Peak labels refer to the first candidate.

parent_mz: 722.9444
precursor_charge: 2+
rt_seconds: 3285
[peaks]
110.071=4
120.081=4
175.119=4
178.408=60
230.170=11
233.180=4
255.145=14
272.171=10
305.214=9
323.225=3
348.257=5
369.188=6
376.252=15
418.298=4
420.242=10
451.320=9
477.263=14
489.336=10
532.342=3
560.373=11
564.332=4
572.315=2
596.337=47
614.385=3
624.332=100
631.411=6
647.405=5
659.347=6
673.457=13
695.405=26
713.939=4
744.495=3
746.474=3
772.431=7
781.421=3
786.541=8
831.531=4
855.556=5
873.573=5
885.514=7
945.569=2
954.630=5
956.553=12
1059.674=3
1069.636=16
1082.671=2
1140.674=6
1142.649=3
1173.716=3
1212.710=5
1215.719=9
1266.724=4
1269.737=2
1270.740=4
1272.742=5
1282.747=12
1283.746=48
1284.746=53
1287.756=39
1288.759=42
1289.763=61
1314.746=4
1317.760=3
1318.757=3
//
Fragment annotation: 175.12 -> y1+, 255.15 -> y2-NH3+, 272.17 -> y2+, 305.21 -> tag ion, 348.26 -> a1+, 369.19 -> y3-NH3+, 376.25 -> b1+, 489.34 -> b2+, 560.37 -> b3+, 572.32 -> y5+, 659.35 -> y6+, 673.46 -> b4+, 713.94 -> prec-H2O++, 772.43 -> y7+, 786.54 -> b5+, 855.56 -> b6-H2O+, 873.57 -> b6+, 885.51 -> y8+, 954.63 -> b7-H2O+, 956.55 -> y9+, 1059.67 -> b8+, 1069.64 -> y10+, 1173.72 -> b9+
Peptide: [TMTpro]-ALALISVSNPR, 99%
Modified residues: a TMTpro tag on the N-terminus
Elemental formula: C58[13C]7H114N16[15N]2O18
Precursor mass error: +0.6 ppm
Intensity explained: 22%
Protein: 26S proteasome non-ATPase regulatory subunit 2 (PSMD2, Q13200)
Location: 693-703
Taxon: Homo sapiens
Observed mass: 1443.874 Da
Termini: one end was not made by the enzyme
Order not fixed by the main ion series: V7-S8

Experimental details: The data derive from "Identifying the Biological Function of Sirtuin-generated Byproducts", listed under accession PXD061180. Organism(s): Homo sapiens. The sample: strain: HCT116; material: cell lysate; extract: soluble fraction after 48-58 °C heat gradient; multiplexed treatments: water control, O-acetyl-ADP-ribose, ADP-ribose, nicotinamide, NAD, AMP (1 mM each). Proteolytic enzyme: trypsin. Instrument: Orbitrap Fusion Lumos (fragmentation by HCD).